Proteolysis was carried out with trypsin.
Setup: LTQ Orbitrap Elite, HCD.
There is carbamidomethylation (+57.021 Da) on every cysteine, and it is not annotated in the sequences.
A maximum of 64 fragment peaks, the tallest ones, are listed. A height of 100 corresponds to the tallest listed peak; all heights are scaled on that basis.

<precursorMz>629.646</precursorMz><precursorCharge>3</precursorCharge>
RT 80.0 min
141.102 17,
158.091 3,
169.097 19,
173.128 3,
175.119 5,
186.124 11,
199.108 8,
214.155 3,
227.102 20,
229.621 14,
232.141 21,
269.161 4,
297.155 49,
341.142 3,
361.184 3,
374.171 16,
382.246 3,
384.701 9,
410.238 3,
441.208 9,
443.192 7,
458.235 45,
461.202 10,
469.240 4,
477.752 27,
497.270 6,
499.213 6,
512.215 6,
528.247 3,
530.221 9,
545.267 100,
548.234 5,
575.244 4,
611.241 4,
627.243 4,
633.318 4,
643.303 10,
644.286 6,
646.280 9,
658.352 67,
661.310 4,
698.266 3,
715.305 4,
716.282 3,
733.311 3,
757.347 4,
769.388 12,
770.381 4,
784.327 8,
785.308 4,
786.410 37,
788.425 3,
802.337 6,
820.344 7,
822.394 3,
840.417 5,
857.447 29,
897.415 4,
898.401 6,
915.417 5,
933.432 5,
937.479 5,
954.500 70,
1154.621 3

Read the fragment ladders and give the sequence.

For precursor m/z 629.646 and charge 3+: neutral mass 1885.916 Da.

The y-ion series, read from the C-terminus, with a start of 19.018 (water plus a proton):
y1 175.119: +156.101 = R
y2 232.141: +57.022 = G
y3 361.184: +129.043 = E
y4 458.235: +97.051 = P
y5 545.267: +87.032 = S
y6 658.352: +113.085 = L/I
y7 786.410: +128.058 = Q
y8 857.447: +71.037 = A
y9 954.500: +97.053 = P
y11 1154.621: +200.121 = a mass that would fit L/I + S, or T + V
Mass difference, last y ion to MH+: 732.30 = a gap of unknown composition

b series from the N-terminal end, starting value H+ (1.007):
b 499.213: +498.206 = a gap of unknown composition
b 646.280: +147.067 = F
b 733.311: +87.031 = S
b 820.344: +87.033 = S
b 933.432: +113.088 = L/I

These steps get as far as (498.206 Da)FSSLPAQLSPEGR, leaving the gaps open. Mass does not tell L from I, so L stands for either.

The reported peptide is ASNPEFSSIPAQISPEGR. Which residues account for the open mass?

498.206: ASNPE, 498.207 by calculation
The whole peptide comes to 1885.917 Da, against 1885.916 measured.

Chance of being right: 99%
Labelled peaks: 175.119: y1, 232.141: y2, 361.184: y3, 458.235: y4, 229.621: y4^2, 545.267: y5, 658.352: y6, 786.410: y7, 857.447: y8, 954.500: y9, 477.752: y9^2, 1154.621: y11, 499.213: b5, 646.280: b6, 733.311: b7, 820.344: b8, 933.432: b9, 158.091: y1-NH3, 441.208: y4-NH3, 769.388: y7-NH3, 384.701: y7-H2O^2, 840.417: y8-NH3, 937.479: y9-NH3, 469.240: y9-NH3^2, 715.305: b7-H2O, 716.282: b7-NH3, 802.337: b8-H2O, 915.417: b9-H2O, 141.102: int(PA-CO), 169.097: int(PA), 199.108: int(PE-CO), 227.102: int(PE), 297.155: int(PAQ), 374.171: int(PEF), 410.238: int(IPAQ), 461.202: int(PEFS), 497.270: int(PAQIS), 548.234: int(PEFSS)